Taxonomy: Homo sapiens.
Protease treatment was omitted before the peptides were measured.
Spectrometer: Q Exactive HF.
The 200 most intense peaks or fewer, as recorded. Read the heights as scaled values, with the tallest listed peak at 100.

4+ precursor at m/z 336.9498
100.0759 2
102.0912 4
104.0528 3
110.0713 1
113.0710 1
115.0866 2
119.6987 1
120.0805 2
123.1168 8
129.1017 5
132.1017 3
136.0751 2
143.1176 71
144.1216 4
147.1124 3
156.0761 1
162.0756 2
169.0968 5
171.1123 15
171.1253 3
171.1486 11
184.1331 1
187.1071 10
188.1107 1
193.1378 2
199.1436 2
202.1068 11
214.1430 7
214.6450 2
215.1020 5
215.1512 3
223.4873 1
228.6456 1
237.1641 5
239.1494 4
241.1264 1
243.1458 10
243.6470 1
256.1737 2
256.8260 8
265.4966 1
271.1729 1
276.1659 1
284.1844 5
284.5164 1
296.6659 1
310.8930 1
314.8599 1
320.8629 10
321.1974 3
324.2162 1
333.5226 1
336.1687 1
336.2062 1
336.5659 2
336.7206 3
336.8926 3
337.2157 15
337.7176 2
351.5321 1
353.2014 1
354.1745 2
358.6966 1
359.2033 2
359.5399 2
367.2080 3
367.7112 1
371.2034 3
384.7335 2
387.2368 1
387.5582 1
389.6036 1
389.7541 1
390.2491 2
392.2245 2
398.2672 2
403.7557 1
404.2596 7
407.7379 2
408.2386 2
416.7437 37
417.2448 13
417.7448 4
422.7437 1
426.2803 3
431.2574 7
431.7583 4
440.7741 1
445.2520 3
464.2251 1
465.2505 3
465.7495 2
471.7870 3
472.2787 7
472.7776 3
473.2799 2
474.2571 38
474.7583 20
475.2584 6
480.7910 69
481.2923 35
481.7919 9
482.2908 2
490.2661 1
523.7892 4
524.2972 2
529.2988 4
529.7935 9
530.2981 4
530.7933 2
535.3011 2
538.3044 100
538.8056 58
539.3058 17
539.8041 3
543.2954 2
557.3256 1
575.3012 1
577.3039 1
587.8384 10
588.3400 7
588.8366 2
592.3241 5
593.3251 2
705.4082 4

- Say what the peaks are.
  y1 = 147.1124, y3 = 404.2596, y4 = 535.3011, y5 = 592.3241, y5++ = 296.6659, y6 = 705.4082, y7++ = 431.2574, y8++ = 480.7910, y8+++ = 320.8629, y9++ = 538.3044, y9+++ = 359.2033, y10++ = 587.8384, y10+++ = 392.2245, b2 = 171.1123, y1-H2O = 129.1017, y3-NH3 = 387.2368, y5-NH3 = 575.3012, y7-NH3++ = 422.7437, y8-H2O++ = 471.7870, y8-NH3++ = 472.2787, y9-H2O++ = 529.2988, y9-NH3++ = 529.7935, a2 = 143.1176, int VV-CO = 171.1486, int VD-CO = 187.1071, int VV = 199.1436, int VD = 215.1020, int VR = 256.1737, int DVR = 371.2034, int VRIG = 426.2803, imm M = 104.0528, a2 isotope = 144.1216, int VD-CO isotope = 188.1107, y8+++ isotope = 321.1974, y9+++ isotope = 359.5399, y7++ isotope = 431.7583, y8-NH3++ isotope = 472.7776, y8-NH3++ 2nd isotope = 473.2799, y8++ isotope = 481.2923, y8++ 2nd isotope = 481.7919, y8++ 3rd isotope = 482.2908, y9-NH3++ isotope = 530.2981, y9++ isotope = 538.8056, y9++ 2nd isotope = 539.3058, y9++ 3rd isotope = 539.8041, y10++ isotope = 588.3400, y10++ 2nd isotope = 588.8366, y5 isotope = 593.3251

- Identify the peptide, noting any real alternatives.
  AVVDVRIGMTRK (confidence 0.99)

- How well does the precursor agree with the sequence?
  Computed m/z 336.9500, giving -0.5 ppm error.

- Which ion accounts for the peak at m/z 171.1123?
  Peak at m/z 171.1123, assigned b2: the first 2 residues (AV), charge 1+.

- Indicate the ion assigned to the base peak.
  mz=538.3044; ion=y9++; description=the last 9 residues (DVRIGMTRK), charge 2+

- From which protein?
  Nucleolin (NCL, P19338), residues 337 to 348.